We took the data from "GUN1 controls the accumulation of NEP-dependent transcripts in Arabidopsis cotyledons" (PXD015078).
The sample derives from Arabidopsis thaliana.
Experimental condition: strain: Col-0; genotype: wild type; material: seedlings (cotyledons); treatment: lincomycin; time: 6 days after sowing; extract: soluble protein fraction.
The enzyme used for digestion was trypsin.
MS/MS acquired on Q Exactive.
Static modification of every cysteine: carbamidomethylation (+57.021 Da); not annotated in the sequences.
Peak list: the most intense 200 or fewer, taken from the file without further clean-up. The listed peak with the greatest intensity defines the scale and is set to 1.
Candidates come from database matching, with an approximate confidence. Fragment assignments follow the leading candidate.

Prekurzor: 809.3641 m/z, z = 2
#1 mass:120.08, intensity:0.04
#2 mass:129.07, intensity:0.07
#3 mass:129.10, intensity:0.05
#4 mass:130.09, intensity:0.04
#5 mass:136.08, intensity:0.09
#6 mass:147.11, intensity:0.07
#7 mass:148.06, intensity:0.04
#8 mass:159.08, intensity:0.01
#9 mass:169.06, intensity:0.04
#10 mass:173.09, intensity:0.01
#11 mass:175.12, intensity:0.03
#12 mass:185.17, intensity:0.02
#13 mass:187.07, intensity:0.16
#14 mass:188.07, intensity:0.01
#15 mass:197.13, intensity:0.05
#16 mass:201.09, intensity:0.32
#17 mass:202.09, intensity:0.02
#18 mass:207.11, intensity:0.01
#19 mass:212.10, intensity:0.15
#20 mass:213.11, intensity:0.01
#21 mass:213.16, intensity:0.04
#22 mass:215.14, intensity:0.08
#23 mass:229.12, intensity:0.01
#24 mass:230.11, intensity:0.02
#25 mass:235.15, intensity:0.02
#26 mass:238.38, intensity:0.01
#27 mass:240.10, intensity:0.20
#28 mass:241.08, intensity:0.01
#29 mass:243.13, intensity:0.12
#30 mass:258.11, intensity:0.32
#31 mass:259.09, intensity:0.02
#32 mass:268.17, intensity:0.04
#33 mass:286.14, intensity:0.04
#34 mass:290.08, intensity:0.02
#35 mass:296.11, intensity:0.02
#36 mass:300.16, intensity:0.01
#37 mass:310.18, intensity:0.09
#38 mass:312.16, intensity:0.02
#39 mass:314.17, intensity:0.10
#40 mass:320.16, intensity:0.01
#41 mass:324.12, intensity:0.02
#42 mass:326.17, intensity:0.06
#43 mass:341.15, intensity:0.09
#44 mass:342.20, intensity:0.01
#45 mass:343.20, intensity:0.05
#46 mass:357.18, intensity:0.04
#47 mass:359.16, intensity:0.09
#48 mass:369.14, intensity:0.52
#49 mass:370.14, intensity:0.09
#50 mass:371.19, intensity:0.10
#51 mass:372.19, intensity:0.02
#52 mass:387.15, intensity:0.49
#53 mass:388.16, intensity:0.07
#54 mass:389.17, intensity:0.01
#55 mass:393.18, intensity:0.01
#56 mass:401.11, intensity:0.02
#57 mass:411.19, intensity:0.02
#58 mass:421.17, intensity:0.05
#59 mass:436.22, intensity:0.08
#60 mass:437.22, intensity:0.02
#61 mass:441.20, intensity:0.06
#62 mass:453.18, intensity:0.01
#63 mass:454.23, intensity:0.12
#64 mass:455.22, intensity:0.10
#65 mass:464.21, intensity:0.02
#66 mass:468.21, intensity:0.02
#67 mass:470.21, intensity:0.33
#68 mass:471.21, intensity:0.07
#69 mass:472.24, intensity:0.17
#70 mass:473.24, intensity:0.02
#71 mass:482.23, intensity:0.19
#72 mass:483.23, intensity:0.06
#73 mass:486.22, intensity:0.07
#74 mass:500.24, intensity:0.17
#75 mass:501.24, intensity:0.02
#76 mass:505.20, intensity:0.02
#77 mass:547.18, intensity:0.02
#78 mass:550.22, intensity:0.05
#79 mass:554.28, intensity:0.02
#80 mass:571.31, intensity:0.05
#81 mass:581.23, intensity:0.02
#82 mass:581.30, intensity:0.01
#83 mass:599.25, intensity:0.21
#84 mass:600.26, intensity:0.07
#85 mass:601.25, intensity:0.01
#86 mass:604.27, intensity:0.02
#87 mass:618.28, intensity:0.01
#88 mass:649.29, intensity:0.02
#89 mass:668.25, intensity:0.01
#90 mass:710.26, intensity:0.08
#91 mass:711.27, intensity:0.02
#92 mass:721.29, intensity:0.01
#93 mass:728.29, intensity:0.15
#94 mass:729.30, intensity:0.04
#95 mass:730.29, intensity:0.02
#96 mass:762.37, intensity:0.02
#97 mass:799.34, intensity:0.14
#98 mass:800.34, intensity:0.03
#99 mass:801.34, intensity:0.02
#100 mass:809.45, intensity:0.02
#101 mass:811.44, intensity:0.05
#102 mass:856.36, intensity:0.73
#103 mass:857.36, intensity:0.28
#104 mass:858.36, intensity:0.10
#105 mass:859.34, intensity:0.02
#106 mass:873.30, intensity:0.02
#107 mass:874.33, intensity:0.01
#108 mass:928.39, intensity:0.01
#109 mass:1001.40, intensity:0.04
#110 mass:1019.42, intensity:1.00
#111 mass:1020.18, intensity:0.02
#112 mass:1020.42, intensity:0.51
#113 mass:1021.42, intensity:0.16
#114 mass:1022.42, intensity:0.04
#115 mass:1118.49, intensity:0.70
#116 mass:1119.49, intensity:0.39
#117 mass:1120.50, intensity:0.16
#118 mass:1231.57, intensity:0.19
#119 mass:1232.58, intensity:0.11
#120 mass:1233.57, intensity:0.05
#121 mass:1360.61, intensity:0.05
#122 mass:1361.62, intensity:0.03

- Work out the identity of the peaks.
  y8 1019.42, y7 856.36, y9 1118.49, b4-H2O 369.14, y8 iso1 1020.42, b4 387.15, y9 iso1 1119.49, y3 470.21, b3 258.11, int. AE 201.09, y7 iso1 857.36, y4 599.25, b3-H2O 240.10, y10 1231.57, b5-H2O 482.23, b5 500.24, a5 472.24, y9 iso2 1120.50, b2 187.07, y8 iso2 1021.42, y5 728.29, y6 799.34, int. EI 243.13, y10 iso1 1232.58, y7 iso2 858.36, int. AEI 314.17, int. GAEI 371.19, a4 359.16, y2 310.18, Imm-Y 136.08, b4-H2O iso1 370.14, int. EI-CO 215.14, b4 iso1 388.16, int. GA 129.07, y3 iso1 471.21, y4 iso1 600.26, y1 147.11, b5-H2O iso1 483.23, y1-H2O 129.10, y11 1360.61, int. YGAE 421.17, y10 iso2 1233.57, y5 iso1 729.30, y8 iso3 1022.42, y1-NH3 130.09, int. IV 213.16, b2-H2O 169.06, y8-H2O 1001.40, y6 iso1 800.34, y11 iso1 1361.62, a3 230.11, int. EC 290.08, int. AE iso1 202.09, int. IV-CO 185.17, int. EE 259.09, b5 iso1 501.24, b7 762.37, y6 iso2 801.34, y3-NH3 453.18, a2 159.08, int. EIV 342.20, b6-H2O 581.30, int. EE-H2O 241.08, int. VYG 320.16, int. AE-CO 173.09

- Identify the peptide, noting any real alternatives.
  EGAEIVYGAEECYK
Confidence: high

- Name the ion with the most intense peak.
  Ion y8 is the peak at m/z 1019.42: the last 8 residues (YGAEECYK), charge 1+.

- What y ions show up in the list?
  y1, y2, y3, y4, y5, y6, y7, y8, y9, y10 and y11.